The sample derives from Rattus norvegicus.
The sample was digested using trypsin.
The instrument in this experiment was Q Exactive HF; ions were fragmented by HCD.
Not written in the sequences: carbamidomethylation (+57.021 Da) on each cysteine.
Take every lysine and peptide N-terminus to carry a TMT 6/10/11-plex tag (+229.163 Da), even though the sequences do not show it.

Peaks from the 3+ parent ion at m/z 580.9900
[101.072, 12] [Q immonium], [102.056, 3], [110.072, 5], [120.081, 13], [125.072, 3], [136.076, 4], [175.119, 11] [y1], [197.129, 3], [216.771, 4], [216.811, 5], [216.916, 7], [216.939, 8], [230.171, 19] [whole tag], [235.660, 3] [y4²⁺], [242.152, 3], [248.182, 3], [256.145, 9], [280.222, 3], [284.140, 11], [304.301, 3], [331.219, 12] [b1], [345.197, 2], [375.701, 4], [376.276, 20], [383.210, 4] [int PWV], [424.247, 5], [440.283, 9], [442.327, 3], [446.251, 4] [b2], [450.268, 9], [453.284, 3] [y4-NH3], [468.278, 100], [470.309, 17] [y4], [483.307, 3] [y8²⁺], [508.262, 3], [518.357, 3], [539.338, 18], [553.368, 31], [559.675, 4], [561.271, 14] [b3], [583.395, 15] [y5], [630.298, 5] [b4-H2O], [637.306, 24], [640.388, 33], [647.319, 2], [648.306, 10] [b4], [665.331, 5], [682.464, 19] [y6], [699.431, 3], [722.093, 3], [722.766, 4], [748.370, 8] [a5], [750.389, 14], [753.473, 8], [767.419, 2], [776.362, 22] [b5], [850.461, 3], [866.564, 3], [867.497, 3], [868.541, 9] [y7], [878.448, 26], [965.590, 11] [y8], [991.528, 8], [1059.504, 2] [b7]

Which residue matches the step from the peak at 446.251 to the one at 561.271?
Difference 115.020, in line with aspartate (D) (residue mass 115.027).

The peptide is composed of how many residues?
It has 13 residues.

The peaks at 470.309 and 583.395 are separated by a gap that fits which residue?
A gap of 113.086 fits leucine or isoleucine (L/I), residue mass 113.084.

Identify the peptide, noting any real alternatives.
TDDSQPWVLPVVR, probability 0.99